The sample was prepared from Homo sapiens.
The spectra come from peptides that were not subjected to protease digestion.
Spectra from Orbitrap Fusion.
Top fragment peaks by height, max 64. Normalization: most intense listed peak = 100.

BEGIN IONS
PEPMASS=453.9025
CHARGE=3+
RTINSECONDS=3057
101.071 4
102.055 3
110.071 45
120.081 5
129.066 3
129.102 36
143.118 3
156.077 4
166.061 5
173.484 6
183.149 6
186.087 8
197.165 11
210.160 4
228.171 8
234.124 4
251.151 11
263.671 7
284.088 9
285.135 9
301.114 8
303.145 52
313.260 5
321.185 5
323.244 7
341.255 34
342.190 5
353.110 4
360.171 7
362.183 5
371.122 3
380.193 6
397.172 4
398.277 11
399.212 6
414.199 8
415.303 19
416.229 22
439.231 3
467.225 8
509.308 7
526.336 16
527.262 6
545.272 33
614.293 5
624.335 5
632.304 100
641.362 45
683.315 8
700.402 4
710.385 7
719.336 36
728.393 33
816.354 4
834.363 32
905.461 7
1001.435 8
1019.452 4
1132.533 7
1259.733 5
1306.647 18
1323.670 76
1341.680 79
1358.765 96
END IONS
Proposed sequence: KVIGQDSSEIHF, 99%
PTMs: none | Theoretical neutral mass: 1358.6830 Da | Mass error: +1.9 ppm | Explained intensity: 61% | Cleavages seen: 9 of 11 | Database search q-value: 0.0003 | Species: Homo sapiens | Neutral mass: 1358.686 Da
Matched peaks: 303.15 [y2+ +HF]; 416.23 [y3+ +I]; 545.27 [y4+ +E]; 632.30 [y5+ +S]; 719.34 [y6+ +S]; 360.17 [y6++]; 834.36 [y7+ +D]; 1019.45 [y9+ +GQ]; 1132.53 [y10+ +I]; 228.17 [b2+ +KV]; 341.26 [b3+ +I]; 398.28 [b4+ +G]; 526.34 [b5+ +Q]; 263.67 [b5++]; 641.36 [b6+ +D]; 321.19 [b6++]; 728.39 [b7+ +S]; 285.14 [y2-H2O+]; 527.26 [y4-H2O+]; 614.29 [y5-H2O+]; 816.35 [y7-H2O+]; 1001.44 [y9-H2O+]; 210.16 [b2-H2O+]; 323.24 [b3-H2O+]; 509.31 [b5-NH3+]; 624.34 [b6-NH3+]; 710.39 [b7-H2O+]; 399.21 [b8-H2O++]; 313.26 [a3+]; 700.40 [a7+]; 186.09 [internal GQ]; 251.15 [internal IH]; 301.11 [internal GQD]; 362.18 [internal EIH-H2O]; 380.19 [internal EIH]; 414.20 [internal IGQD]; 467.23 [internal SEIH]; 101.07 [immonium Q]; 102.06 [immonium E]; 110.07 [immonium H]; 120.08 [immonium F]